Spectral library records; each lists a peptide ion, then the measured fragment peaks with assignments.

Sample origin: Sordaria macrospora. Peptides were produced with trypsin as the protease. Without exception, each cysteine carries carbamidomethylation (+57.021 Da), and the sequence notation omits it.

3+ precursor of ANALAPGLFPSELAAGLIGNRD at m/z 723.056
(155.082, 14) PG internal|(169.061, 3) b2-NH3|(185.128, 8) AL internal|(186.088, 34) b2|(212.101, 5)|
(240.170, 4)|(256.166, 3) ALA internal|(257.125, 59) b3|(268.165, 32) PGL internal|(273.119, 3) y2-NH3|
(283.139, 7)|(296.125, 4) PSE-H2O internal|(299.171, 7) NAL internal|(314.134, 7) PSE internal|(325.187, 12)|
(328.162, 25)|(339.203, 3) LAPG internal|(342.212, 9) a4|(353.182, 12) b4-NH3|(370.208, 26) b4|
(387.237, 23)|(396.223, 19)|(404.189, 8) y3|(413.250, 9) a5|(415.234, 17) PGLF internal|
(424.219, 14) b5-NH3|(427.217, 8) PSEL internal|(441.247, 27) b5|(458.271, 3)|(461.210, 89) y4|
(486.269, 4)|(574.294, 64) y5|(626.311, 4)|(687.379, 16) y6|(688.372, 5)|
(708.402, 4) b8|(710.350, 4)|(728.363, 15)|(744.400, 100) y7|(815.438, 61) y8|
(838.455, 3)|(841.442, 8)|(855.464, 11) b9|(864.460, 10)|(884.494, 3)|
(886.473, 48) y9|(912.480, 18)|(983.506, 7)|(984.519, 8)|(999.550, 18) y10|
(1040.532, 12)|(1054.560, 3)|(1128.590, 5) y11|(1153.593, 3)|(1154.635, 3)|
(1168.597, 7) b12|(1215.615, 13)|(1267.703, 3)|(1295.688, 3)|(1312.687, 94) y13|
(1314.663, 4)|(1460.732, 5)|(1610.326, 3)|(1859.908, 3)
Confidence: 0.99

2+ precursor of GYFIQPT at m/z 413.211
(70.066, 40) imm(P)|(74.060, 1) imm(T)|(84.045, 8) imm(Q-NH3)|(86.097, 8) imm(L/I)|(101.071, 18) imm(Q)|
(102.055, 4) y1-H2O|(106.682, 1)|(120.066, 9) y1|(120.081, 47) imm(F)|(126.441, 1)|
(126.458, 1)|(126.480, 1)|(136.076, 43) imm(Y)|(181.096, 2)|(193.097, 100) a2|
(196.326, 4)|(199.108, 16) y2-H2O|(208.108, 1)|(209.092, 4)|(217.118, 58) y2|
(221.092, 20) b2|(233.165, 24) FI-CO internal|(242.149, 4) IQ internal|(261.160, 12) FI internal|(283.144, 2)|
(294.162, 1)|(301.813, 8)|(309.156, 2)|(310.139, 7)|(323.140, 6)|
(327.165, 15) y3-H2O|(328.149, 3) y3-NH3|(349.148, 2)|(368.160, 25) b3|(389.218, 9) FIQ internal|
(449.239, 1)|(481.241, 1) b4|(679.276, 1)
Confidence: 0.95

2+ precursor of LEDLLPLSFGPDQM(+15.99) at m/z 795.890
(120.080, 4) imm(F)|(126.489, 3)|(136.076, 2)|(166.053, 11) y1|(183.149, 5) LP-CO internal|
(197.928, 5)|(199.180, 8) LL-CO internal|(201.124, 6) LS internal|(211.144, 7) LP internal|(213.087, 6) PD internal|
(215.138, 7) a2|(227.175, 16) LL internal|(229.118, 14) DL internal|(243.134, 18) b2|(245.077, 7) ED internal|
(270.108, 7) GPD internal|(276.101, 8) y2-H2O|(277.086, 11) y2-NH3|(294.111, 13) y2|(298.176, 4) PLS internal|
(311.195, 5)|(340.149, 6) b3-H2O|(342.202, 21) DLL internal|(358.161, 100) b3|(398.166, 14) GPDQ internal|
(409.138, 3) y3|(425.236, 4)|(426.222, 12)|(427.234, 3)|(442.192, 6) y4-CH4SO|
(443.251, 29) a4|(453.233, 7) b4-H2O|(455.286, 6)|(471.245, 45) b4|(489.166, 5) y4-NH3|
(499.219, 8) y5-CH4SO|(506.192, 44) y4|(511.314, 3)|(528.178, 3)|(538.323, 2)|
(539.308, 12)|(545.206, 7) y5-H2O|(546.184, 6) y5-NH3|(556.332, 19) a5|(563.213, 66) y5|
(568.295, 5)|(574.250, 3)|(584.331, 11) b5|(681.281, 10)|(681.388, 3) b6|
(696.335, 3)|(710.280, 23) y6|(714.347, 18)|(731.371, 5)|(768.412, 3)|
(824.394, 3)|(842.398, 8)|(910.391, 3) y8|(925.437, 4)|(926.420, 3)|
(943.446, 30) y9-CH4SO|(989.440, 9) y9-H2O|(990.419, 3) y9-NH3|(1007.453, 73) y9
Confidence: 0.99

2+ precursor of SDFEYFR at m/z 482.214
(70.066, 3)|(72.081, 1)|(84.045, 5) imm(E-H2O)|(84.081, 3)|(86.097, 20)|
(87.056, 3)|(102.055, 4) imm(E)|(110.071, 3)|(112.087, 1) imm(R-NH3)|(115.050, 11)|
(120.081, 100) imm(F)|(126.467, 1)|(129.102, 4)|(130.087, 4)|(136.075, 5) imm(Y)|
(147.113, 5)|(157.061, 44)|(158.092, 4) y1-NH3|(169.061, 2)|(175.071, 31) a2|
(175.119, 21) y1|(186.091, 2)|(187.071, 3)|(190.098, 2)|(196.407, 2)|
(203.066, 31) b2|(235.108, 11) DF-CO internal|(247.109, 1)|(249.123, 17) FE-CO internal|(261.156, 10)|
(263.104, 1) DF internal|(277.118, 15) FE internal|(283.142, 5) YF-CO internal|(293.111, 1) EY internal|(304.130, 7)|
(305.161, 11) y2-NH3|(311.139, 3) YF internal|(322.145, 1)|(322.186, 14) y2|(332.123, 3) b3-H2O|
(350.134, 5) b3|(381.185, 1) y5 2+|(433.171, 3)|(440.182, 3) FEY internal|(450.214, 2)|
(468.222, 5) y3-NH3|(485.250, 68) y3|(596.282, 9) y4-H2O|(614.292, 55) y4|(686.231, 1)|
(744.342, 1)|(761.364, 47) y5|(766.438, 1)|(876.388, 5) y6
Confidence: 0.99

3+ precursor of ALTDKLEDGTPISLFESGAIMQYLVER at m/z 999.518
(211.139, 8)|(235.661, 2)|(249.123, 2) FE-CO internal|(254.851, 2)|(260.107, 2) MQ internal|
(277.118, 9) FE internal|(280.166, 22) PIS-H2O internal|(298.176, 7) PIS internal|(301.843, 5)|(304.161, 15) y2|
(393.250, 3)|(403.229, 23) y3|(516.312, 14) y4|(605.296, 2)|(642.381, 4) b6|
(662.346, 4) y5-NH3|(679.377, 24) y5|(687.368, 7) PISLFE internal|(759.349, 3)|(771.416, 6) b7|
(807.434, 27) y6|(848.417, 3)|(937.441, 3)|(938.473, 100) y7|(1026.515, 22) b10-H2O|
(1027.497, 5) b10-NH3|(1044.517, 55) b10|(1051.556, 67) y8|(1085.553, 3)|(1122.585, 40) y9|
(1179.620, 76) y10|(1254.646, 8) b12|(1266.654, 66) y11|(1268.629, 3)|(1323.645, 7)|
(1377.661, 5)|(1395.686, 55) y12|(1542.757, 28) y13|(1543.740, 22)|(1743.856, 8)
Confidence: 0.99